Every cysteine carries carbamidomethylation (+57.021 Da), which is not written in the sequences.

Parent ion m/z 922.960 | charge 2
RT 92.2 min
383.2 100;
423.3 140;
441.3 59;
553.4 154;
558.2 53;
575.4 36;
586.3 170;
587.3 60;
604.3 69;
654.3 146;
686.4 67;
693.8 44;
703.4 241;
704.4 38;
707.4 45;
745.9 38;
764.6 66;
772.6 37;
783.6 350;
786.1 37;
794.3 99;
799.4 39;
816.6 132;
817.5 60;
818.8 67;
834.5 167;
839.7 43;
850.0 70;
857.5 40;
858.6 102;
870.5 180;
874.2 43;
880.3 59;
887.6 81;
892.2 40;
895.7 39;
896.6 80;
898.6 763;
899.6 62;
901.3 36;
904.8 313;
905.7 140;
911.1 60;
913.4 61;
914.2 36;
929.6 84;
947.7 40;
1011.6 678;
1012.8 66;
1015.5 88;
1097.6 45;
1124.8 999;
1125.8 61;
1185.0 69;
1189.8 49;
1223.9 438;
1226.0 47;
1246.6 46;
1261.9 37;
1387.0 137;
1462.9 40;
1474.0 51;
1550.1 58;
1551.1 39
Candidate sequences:
#1 EQNSYVIIDETGIHAR	very high, 99%
Mods: none; Elemental formula: C79H125N23O28; Calculated monoisotopic mass: 1843.9064 Da; Observed mass: 1843.905 Da; Stretches of unproven order: G12-I13, H14-R16
Peak assignments: 383.2 [y3 +HAR] | 553.4 [y5 +GI] | 654.3 [y6 +T] | 783.6 [y7 +E] | 898.6 [y8 +D] | 1011.6 [y9 +I] | 1124.8 [y10 +I] | 1223.9 [y11 +V] | 1387.0 [y12 +Y] | 1474.0 [y13 +S] | 794.3 [y14 2+ +N] | 858.6 [y15 2+ +Q] | 834.5 [b7] | 947.7 [b8 +I] | 1462.9 [b13] | 441.3 [b4-H2O] | 604.3 [b5-H2O] | 703.4 [b6-H2O] | 816.6 [b7-H2O] | 929.6 [b8-H2O] | 899.6 [y8 M+1] | 1012.8 [y9 M+1] | 1125.8 [y10 M+1]

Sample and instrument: Sampled organism(s): Staphylococcus aureus subsp. aureus str. Newman. Proteins were subjected to digestion with trypsin. Fragmented by CID. Fragment tolerance: 0.5 m/z.